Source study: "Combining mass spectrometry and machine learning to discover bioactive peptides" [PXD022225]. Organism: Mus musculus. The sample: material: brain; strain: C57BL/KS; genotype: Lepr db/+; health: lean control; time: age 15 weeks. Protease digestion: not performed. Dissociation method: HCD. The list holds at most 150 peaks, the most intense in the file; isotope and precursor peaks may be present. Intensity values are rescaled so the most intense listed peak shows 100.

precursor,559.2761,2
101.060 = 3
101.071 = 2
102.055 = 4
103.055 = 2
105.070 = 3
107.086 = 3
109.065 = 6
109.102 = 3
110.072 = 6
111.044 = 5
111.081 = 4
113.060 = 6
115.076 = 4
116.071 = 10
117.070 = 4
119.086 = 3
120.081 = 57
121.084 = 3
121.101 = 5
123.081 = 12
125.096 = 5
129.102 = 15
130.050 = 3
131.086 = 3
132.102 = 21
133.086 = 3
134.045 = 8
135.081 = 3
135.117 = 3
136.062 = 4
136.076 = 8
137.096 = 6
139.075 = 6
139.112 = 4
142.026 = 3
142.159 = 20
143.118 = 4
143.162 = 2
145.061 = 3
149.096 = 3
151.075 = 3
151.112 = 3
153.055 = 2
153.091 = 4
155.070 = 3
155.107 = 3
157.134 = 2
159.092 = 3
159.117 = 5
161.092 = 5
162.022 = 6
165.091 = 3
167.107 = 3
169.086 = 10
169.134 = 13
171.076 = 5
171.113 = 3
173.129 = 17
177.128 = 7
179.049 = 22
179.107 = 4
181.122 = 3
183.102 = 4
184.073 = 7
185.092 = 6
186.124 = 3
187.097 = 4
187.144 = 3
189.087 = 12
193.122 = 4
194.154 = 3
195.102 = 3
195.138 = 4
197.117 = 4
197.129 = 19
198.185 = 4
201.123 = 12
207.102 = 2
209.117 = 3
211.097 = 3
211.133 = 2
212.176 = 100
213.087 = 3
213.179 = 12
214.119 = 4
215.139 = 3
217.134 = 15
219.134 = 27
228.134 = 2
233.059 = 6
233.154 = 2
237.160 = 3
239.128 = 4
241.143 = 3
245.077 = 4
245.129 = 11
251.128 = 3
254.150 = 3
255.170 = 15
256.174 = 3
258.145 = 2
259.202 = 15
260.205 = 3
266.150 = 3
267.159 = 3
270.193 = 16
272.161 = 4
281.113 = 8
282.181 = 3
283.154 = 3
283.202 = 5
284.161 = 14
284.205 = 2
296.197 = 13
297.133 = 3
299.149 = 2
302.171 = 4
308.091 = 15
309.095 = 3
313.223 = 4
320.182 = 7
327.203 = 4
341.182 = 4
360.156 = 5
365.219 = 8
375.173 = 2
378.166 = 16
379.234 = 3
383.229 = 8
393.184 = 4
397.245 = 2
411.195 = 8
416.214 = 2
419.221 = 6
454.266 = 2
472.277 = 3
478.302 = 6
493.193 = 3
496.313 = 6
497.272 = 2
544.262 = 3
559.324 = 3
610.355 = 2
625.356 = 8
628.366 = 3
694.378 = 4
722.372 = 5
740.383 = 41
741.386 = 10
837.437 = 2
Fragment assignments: 120.081: imm. F; 740.383: b7; 197.129: b2; 378.166: y3; 169.134: a2; 296.197: b3; 741.386: b7 13C; 383.229: b4; 365.219: b4-H2O; 281.113: y2; 134.045: y1; 625.356: b6; 478.302: b5-H2O; 496.313: b5; 722.372: b7-H2O; 360.156: y3-H2O; 102.055: imm. E; 121.084: imm. F 13C; 493.193: y4; 837.437: b8
Candidates:
1. PVVSIEDPFD, 99%
Formula: C51H76N10O18
Calculated mass: 1116.5339 Da
Precursor error: +3.3 ppm
Share of listed intensity explained: 24%
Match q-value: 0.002
Measured neutral mass: 1116.538 Da